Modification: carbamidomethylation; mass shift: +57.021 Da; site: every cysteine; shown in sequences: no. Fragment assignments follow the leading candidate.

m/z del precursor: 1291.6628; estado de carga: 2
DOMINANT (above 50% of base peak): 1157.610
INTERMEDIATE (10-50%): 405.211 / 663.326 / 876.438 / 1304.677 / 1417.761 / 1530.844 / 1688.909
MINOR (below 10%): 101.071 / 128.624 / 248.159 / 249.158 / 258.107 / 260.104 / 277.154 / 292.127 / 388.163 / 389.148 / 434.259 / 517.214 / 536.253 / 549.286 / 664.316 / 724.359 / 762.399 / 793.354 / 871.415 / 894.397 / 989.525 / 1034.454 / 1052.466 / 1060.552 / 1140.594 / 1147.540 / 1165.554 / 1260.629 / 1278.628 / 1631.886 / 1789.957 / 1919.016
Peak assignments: [(248.159, "y2 +TK"), (434.259, "y4 +SV"), (549.286, "y5 +D"), (663.326, "y6 +N"), (762.399, "y7 +V"), (876.438, "y8 +N"), (989.525, "y9 +I"), (1060.552, "y10 +A"), (1157.610, "y11 +P"), (1304.677, "y12 +F"), (1417.761, "y13 +L"), (1530.844, "y14 +L"), (1631.886, "y15 +T"), (1688.909, "y16 +G"), (1789.957, "y17 +T"), (1919.016, "y18 +E"), (277.154, "b2 +LY"), (405.211, "b3 +Q"), (536.253, "b4 +M"), (664.316, "b5 +Q"), (793.354, "b6 +E"), (894.397, "b7 +T"), (1052.466, "b9 +GT"), (1165.554, "b10 +L"), (1278.628, "b11 +L"), (1140.594, "y11-NH3"), (1034.454, "b9-H2O"), (1147.540, "b10-H2O"), (1260.629, "b11-H2O"), (249.158, "a2"), (258.107, "QE internal"), (260.104, "QM internal"), (292.127, "YQ internal"), (388.163, "QMQ internal"), (389.148, "MQE internal"), (101.071, "imm Q")]
Interpretation: LYQMQETGTLLFPAINVNDSVTK
Confidence: 0.99
Theoretical neutral mass: 2581.3098 Da | Mass error: +0.5 ppm | Share of listed intensity explained: 96% | Backbone bonds with an ion: 19 of 22 | Taxon: Marchantia polymorpha | Observed mass: 2581.311 Da

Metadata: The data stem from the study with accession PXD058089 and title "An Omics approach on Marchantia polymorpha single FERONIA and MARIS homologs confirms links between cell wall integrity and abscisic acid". Source species: Marchantia polymorpha. Recorded for this sample: run type: fraction series; material: thallus with rhizoids; pooled conditions: Tak-1, Tak-2, Mpfer-1, Mpmri-1; extract: strong cation exchange fractionation; fraction: SCX fraction 7. Peptides were generated by digestion with trypsin. Setup: Q Exactive Plus, HCD.